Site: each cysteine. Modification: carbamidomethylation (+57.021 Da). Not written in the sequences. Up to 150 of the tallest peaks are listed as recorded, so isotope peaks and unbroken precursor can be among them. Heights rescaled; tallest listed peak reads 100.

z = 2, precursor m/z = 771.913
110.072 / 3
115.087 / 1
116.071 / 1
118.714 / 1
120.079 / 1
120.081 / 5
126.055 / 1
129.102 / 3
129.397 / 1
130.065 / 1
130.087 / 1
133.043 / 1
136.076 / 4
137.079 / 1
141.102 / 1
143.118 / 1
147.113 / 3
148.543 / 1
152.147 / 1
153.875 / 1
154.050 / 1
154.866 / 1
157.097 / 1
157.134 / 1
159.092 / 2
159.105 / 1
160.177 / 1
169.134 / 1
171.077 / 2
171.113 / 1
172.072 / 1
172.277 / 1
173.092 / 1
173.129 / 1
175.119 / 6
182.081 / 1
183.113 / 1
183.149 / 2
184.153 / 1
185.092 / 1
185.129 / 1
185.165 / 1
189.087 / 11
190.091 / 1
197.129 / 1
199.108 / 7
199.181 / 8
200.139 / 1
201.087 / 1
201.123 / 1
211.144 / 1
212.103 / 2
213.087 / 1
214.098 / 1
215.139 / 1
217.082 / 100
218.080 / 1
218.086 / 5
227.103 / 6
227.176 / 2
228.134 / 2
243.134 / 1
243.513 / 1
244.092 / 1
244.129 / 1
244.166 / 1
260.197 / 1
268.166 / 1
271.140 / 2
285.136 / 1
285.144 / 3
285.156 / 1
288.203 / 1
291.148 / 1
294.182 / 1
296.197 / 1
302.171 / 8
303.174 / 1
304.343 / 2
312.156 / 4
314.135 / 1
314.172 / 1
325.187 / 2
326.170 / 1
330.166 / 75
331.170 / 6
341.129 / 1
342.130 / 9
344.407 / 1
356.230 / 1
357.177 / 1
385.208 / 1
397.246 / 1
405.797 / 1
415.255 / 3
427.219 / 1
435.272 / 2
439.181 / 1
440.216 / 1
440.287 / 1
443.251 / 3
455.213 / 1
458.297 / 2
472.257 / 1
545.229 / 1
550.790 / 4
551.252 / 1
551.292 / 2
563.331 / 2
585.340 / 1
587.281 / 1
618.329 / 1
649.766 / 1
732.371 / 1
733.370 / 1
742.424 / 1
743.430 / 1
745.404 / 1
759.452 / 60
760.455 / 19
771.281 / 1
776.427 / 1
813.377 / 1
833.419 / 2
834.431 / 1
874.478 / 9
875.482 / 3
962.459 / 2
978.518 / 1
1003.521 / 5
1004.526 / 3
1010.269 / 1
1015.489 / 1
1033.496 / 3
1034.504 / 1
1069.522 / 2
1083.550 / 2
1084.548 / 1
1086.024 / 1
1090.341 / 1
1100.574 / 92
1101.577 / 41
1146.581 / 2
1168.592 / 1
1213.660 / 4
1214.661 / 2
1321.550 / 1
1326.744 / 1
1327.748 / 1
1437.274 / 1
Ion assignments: 175.119 is y1, 288.203 is y2, 435.272 is y3, 563.331 is y4, 759.452 is y6, 874.478 is y7, 1003.521 is y8, 1100.574 is y9, 550.790 is y9++, 1213.660 is y10, 1326.744 is y11, 217.082 is b2, 330.166 is b3, 443.251 is b4, 742.424 is y6-NH3, 1083.550 is y9-NH3, 312.156 is b3-H2O, 189.087 is a2, 302.171 is a3, 415.255 is a4, 169.134 is int(PV-CO), 183.149 is int(IP-CO), 185.092 is int(N[+0.9840]P-CO), 197.129 is int(PV), 199.108 is int(PE-CO), 199.181 is int(II-CO), 200.139 is int(VQ-CO), 211.144 is int(IP), 213.087 is int(N[+0.9840]P), 215.139 is int(EI-CO), 227.103 is int(PE), 227.176 is int(II), 228.134 is int(VQ), 243.134 is int(EI), 325.187 is int(PVQ), 342.130 is int(PEN[+0.9840]), 439.181 is int(PEN[+0.9840]P), 440.216 is int(N[+0.9840]PVQ), 455.213 is int(IPEN[+0.9840]), 472.257 is int(PVQF), 585.340 is int(PVQFI), 120.081 is F immonium, 184.153 is int(IP-CO) isotope, 190.091 is a2 isotope, 218.086 is b2 isotope, 303.174 is a3 isotope, 331.170 is b3 isotope, 551.292 is y9++ isotope, 743.430 is y6-NH3 isotope, 760.455 is y6 isotope, 875.482 is y7 isotope, 1004.526 is y8 isotope, 1084.548 is y9-NH3 isotope, 1101.577 is y9 isotope, 1214.661 is y10 isotope, 1327.748 is y11 isotope
Candidates: {"SEIIPEN[+0.9840]PVQFIR": "near certain"}
Modified residues: deamidation on N7 | Monoisotopic mass: 1541.8090 Da | Matched intensity: 87% | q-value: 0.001 | Order not fixed by the main ion series: S1-E2, P8-V9

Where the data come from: Digestion was done with trypsin. The mass spectrometer used for acquisition was Q Exactive.